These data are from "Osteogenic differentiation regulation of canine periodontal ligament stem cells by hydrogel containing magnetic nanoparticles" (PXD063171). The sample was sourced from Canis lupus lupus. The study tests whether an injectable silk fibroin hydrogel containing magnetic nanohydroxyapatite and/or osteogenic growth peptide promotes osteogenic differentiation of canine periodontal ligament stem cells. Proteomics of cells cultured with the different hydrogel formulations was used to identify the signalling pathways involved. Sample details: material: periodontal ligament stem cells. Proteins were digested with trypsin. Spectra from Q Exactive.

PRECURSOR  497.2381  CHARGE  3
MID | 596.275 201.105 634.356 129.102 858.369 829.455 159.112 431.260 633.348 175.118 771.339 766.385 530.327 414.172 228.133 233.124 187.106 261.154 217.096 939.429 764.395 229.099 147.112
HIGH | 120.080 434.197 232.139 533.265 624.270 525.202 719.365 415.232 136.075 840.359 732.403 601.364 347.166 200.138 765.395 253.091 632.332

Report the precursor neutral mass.
Multiplying (m/z − 1.00728) by 3 gives a neutral mass of 1488.692 Da.

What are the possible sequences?
DHSGQVFSVVSN(+0.98)GR
Conf.: very high

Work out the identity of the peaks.
175.118 = y1, 232.139 = y2, 347.166 = y3, 434.197 = y4, 533.265 = y5, 632.332 = y6, 719.365 = y7, 253.091 = b2, 525.202 = b5, 624.270 = b6, 771.339 = b7, 858.369 = b8, 840.359 = b8-H2O, 939.429 = b9-H2O, 596.275 = a6, 159.112 = internal SV-CO, 187.106 = internal SV, 200.138 = internal QV-CO, 228.133 = internal QV, 120.080 = immonium F

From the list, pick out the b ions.
b2, b5, b6, b7 and b8.

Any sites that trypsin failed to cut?
No missed cleavages.